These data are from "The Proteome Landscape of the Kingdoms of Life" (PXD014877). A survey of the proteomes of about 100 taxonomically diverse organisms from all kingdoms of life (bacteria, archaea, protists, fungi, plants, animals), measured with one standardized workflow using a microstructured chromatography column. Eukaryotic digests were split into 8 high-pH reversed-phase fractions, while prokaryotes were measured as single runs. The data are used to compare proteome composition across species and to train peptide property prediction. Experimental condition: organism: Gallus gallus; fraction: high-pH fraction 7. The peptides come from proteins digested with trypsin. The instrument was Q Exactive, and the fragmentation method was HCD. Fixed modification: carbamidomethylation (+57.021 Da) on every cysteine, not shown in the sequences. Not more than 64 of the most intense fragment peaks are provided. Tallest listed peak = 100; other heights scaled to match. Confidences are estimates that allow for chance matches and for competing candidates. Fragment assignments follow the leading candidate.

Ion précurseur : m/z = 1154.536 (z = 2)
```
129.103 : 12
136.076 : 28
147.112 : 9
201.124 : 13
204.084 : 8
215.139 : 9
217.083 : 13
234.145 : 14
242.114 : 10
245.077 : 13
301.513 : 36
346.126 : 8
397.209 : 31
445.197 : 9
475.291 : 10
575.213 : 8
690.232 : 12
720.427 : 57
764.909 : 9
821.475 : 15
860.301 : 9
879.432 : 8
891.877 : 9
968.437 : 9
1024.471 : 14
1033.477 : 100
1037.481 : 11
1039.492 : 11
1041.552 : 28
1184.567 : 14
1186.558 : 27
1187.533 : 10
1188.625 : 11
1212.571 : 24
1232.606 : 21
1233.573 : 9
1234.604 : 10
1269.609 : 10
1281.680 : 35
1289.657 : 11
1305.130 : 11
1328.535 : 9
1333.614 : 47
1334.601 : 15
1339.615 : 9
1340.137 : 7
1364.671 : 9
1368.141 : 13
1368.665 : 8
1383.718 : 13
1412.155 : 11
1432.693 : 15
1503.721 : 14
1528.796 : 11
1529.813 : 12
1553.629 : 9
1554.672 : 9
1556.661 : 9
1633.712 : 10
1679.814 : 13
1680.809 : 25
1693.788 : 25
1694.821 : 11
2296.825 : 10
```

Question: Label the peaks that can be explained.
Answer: y1 147.112; y2 234.145; y6 720.427; y7 821.475; y9 1041.552; y10 1188.625; y11 1289.657; y15 1693.788; y19²⁺ 1033.477; b4 397.209; y1-H2O 129.103; y19-H2O²⁺ 1024.471; a2 215.139; internal-PGS 242.114; internal-PGSMSD 575.213; immonium Y 136.076

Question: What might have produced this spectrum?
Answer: {"ELPGSMSDDSTFGYTPLLYSK": 0.99}

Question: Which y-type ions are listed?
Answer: y1, y2, y6, y7, y9, y10, y11, y15 and y19.

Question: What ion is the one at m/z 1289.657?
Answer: At m/z 1289.657: y11, corresponding to the last 11 residues (TFGYTPLLYSK), charge 1+.

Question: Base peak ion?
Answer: The ion at m/z 1033.477 is y19²⁺, corresponding to the last 19 residues (PGSMSDDSTFGYTPLLYSK), charge 2+.

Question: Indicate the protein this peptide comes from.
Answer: AT-rich interactive domain-containing protein 5B (ARID5B, Q5ZJ69, Gallus gallus), residues 657 to 677.